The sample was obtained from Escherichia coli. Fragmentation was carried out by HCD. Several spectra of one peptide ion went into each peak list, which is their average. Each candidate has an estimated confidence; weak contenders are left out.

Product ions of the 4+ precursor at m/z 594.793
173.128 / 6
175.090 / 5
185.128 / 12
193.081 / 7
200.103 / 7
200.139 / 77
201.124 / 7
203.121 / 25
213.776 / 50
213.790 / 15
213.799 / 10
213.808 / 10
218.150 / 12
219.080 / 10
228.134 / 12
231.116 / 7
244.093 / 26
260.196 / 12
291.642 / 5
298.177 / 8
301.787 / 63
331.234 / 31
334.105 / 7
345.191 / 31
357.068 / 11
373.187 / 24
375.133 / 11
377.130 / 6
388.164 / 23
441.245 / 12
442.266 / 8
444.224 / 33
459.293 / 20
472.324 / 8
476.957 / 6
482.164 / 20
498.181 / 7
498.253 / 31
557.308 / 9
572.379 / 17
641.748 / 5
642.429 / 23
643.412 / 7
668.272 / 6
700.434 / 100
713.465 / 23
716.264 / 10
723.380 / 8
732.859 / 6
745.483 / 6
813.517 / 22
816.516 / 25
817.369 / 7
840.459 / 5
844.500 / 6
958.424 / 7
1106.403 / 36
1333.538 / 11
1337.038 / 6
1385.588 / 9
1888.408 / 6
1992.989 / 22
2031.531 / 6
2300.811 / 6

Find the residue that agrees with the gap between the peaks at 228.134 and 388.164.
A difference of 160.030 is observed; it matches cysteine (C) with carbamidomethylation, residue mass 160.031.

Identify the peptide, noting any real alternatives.
NIC[Carbamidomethyl]MVYAHNDDMVIGAIQAIK (secure, 99%)

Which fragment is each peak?
260.196 -> y2 | 331.234 -> y3 | 459.293 -> y4 | 572.379 -> y5 | 643.412 -> y6 | 700.434 -> y7 | 813.517 -> y8 | 228.134 -> b2 | 388.164 -> b3 | 1333.538 -> b11 | 442.266 -> y4-NH3 | 200.139 -> a2 | 482.164 -> internal HNDD

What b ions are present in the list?
b2, b3 and b11.

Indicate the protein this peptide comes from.
Galactofuranose-binding protein YtfQ (ytfQ, P39325), residues 212 to 232.

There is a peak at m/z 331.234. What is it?
The ion observed at m/z 331.234 is y3. It represents the last 3 residues (AIK), charge 1+.

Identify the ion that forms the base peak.
At m/z 700.434 the ion is y7, which denotes the last 7 residues (GAIQAIK), charge 1+.